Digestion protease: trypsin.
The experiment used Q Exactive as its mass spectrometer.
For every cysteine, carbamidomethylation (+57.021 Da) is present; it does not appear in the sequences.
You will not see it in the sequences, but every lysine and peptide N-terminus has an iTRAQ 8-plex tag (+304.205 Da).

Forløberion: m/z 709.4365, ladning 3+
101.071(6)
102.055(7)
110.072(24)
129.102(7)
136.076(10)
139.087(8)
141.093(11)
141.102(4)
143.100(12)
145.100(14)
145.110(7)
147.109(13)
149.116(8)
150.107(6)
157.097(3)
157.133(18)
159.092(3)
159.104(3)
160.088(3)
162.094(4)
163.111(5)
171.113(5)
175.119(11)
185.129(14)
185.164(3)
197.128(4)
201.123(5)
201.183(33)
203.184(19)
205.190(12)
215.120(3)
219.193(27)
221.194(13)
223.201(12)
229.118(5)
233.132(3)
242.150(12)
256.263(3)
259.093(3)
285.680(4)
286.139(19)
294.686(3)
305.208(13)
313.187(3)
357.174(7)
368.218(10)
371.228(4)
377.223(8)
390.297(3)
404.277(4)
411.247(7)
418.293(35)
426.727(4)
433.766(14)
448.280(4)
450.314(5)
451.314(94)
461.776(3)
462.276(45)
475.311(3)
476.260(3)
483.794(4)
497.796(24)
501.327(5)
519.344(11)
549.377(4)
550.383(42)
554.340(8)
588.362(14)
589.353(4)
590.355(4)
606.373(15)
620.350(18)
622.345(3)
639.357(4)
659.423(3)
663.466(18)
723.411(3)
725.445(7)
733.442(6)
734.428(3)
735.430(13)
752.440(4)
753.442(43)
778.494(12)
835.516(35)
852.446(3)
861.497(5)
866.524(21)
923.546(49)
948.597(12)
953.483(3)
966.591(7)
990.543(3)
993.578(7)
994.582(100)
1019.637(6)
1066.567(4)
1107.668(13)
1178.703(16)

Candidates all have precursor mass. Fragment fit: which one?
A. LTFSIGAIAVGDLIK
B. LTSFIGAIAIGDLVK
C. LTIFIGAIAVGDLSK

B (LTSFIGAIAIGDLVK).

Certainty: confident, 99%
Fragment annotation:
- 451.314: y1
- 550.383: y2
- 663.466: y3
- 778.494: y4
- 835.516: y5
- 948.597: y6
- 1019.637: y7
- 418.293: b1
- 519.344: b2
- 606.373: b3
- 753.442: b4
- 866.524: b5
- 923.546: b6
- 994.582: b7
- 1107.668: b8
- 1178.703: b9
- 501.327: b2-H2O
- 588.362: b3-H2O
- 735.430: b4-H2O
- 390.297: a1
- 725.445: a4
- 966.591: a7
- 157.133: internal AI-CO
- 171.113: internal IG
- 185.129: internal AI
- 201.123: internal DL-CO
- 229.118: internal DL
- 242.150: internal IGA
- 286.139: internal IGD
- 313.187: internal GAIA
- 357.174: internal AIGD